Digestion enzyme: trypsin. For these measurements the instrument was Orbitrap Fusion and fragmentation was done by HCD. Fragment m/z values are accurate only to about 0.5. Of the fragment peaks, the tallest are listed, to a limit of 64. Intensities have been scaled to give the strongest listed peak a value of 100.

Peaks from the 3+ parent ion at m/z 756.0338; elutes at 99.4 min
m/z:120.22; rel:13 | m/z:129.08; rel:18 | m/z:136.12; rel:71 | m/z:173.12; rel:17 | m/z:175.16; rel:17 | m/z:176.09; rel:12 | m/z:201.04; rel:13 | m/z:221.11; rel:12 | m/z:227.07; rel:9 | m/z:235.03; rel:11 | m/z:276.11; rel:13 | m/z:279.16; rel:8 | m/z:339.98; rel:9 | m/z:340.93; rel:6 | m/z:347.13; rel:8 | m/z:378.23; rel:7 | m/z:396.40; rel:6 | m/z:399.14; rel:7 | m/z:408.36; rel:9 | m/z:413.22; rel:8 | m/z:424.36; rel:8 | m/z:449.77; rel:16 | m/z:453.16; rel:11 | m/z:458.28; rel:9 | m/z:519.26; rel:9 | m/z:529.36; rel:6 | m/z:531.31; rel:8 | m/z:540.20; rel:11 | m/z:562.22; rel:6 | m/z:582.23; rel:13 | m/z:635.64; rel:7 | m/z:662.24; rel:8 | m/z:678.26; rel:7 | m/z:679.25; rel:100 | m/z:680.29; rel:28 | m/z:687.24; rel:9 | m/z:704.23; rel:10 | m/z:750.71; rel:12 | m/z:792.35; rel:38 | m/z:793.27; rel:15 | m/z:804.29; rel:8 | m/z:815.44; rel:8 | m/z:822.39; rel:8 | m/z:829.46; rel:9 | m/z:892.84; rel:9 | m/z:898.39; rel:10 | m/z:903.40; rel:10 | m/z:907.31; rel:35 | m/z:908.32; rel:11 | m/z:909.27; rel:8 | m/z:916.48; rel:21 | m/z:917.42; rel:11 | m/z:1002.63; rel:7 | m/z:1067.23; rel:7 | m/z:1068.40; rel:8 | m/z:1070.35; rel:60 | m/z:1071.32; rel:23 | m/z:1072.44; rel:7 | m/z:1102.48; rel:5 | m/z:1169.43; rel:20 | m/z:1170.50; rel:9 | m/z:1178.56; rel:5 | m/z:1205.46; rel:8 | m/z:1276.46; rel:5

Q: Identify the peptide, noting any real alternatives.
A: FQAQSLGTTYVYDIPEMFR (high, 99%)

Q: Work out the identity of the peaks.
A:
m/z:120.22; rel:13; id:n/a | m/z:129.08; rel:18; id:n/a | m/z:136.12; rel:71; id:Y immonium | m/z:173.12; rel:17; id:n/a | m/z:175.16; rel:17; id:y(1) | m/z:176.09; rel:12; id:n/a | m/z:201.04; rel:13; id:n/a | m/z:221.11; rel:12; id:n/a | m/z:227.07; rel:9; id:y(3) 2+ | m/z:235.03; rel:11; id:n/a | m/z:276.11; rel:13; id:b(2) | m/z:279.16; rel:8; id:n/a | m/z:339.98; rel:9; id:n/a | m/z:340.93; rel:6; id:n/a | m/z:347.13; rel:8; id:b(3) | m/z:378.23; rel:7; id:n/a | m/z:396.40; rel:6; id:n/a | m/z:399.14; rel:7; id:n/a | m/z:408.36; rel:9; id:n/a | m/z:413.22; rel:8; id:n/a | m/z:424.36; rel:8; id:n/a | m/z:449.77; rel:16; id:n/a | m/z:453.16; rel:11; id:y(3) | m/z:458.28; rel:9; id:n/a | m/z:519.26; rel:9; id:n/a | m/z:529.36; rel:6; id:n/a | m/z:531.31; rel:8; id:n/a | m/z:540.20; rel:11; id:b(10)-H2O 2+ | m/z:562.22; rel:6; id:b(5) | m/z:582.23; rel:13; id:y(4) | m/z:635.64; rel:7; id:n/a | m/z:662.24; rel:8; id:y(5)-NH3 | m/z:678.26; rel:7; id:n/a | m/z:679.25; rel:100; id:y(5) | m/z:680.29; rel:28; id:n/a | m/z:687.24; rel:9; id:n/a | m/z:704.23; rel:10; id:n/a | m/z:750.71; rel:12; id:n/a | m/z:792.35; rel:38; id:y(6) | m/z:793.27; rel:15; id:y(6) iso1 | m/z:804.29; rel:8; id:n/a | m/z:815.44; rel:8; id:b(8)-H2O | m/z:822.39; rel:8; id:n/a | m/z:829.46; rel:9; id:n/a | m/z:892.84; rel:9; id:n/a | m/z:898.39; rel:10; id:b(16)-H2O 2+ | m/z:903.40; rel:10; id:n/a | m/z:907.31; rel:35; id:y(7) | m/z:908.32; rel:11; id:y(7) iso1 | m/z:909.27; rel:8; id:n/a | m/z:916.48; rel:21; id:n/a | m/z:917.42; rel:11; id:n/a | m/z:1002.63; rel:7; id:n/a | m/z:1067.23; rel:7; id:n/a | m/z:1068.40; rel:8; id:n/a | m/z:1070.35; rel:60; id:y(8) | m/z:1071.32; rel:23; id:y(8) iso1 | m/z:1072.44; rel:7; id:n/a | m/z:1102.48; rel:5; id:n/a | m/z:1169.43; rel:20; id:y(9) | m/z:1170.50; rel:9; id:y(9) iso1 | m/z:1178.56; rel:5; id:b(11)-H2O | m/z:1205.46; rel:8; id:n/a | m/z:1276.46; rel:5; id:n/a

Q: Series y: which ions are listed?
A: y1, y3, y4, y5, y6, y7, y8 and y9.

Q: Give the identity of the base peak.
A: Ion y(5) is the peak at m/z 679.25: the last 5 residues (PEMFR), charge 1+.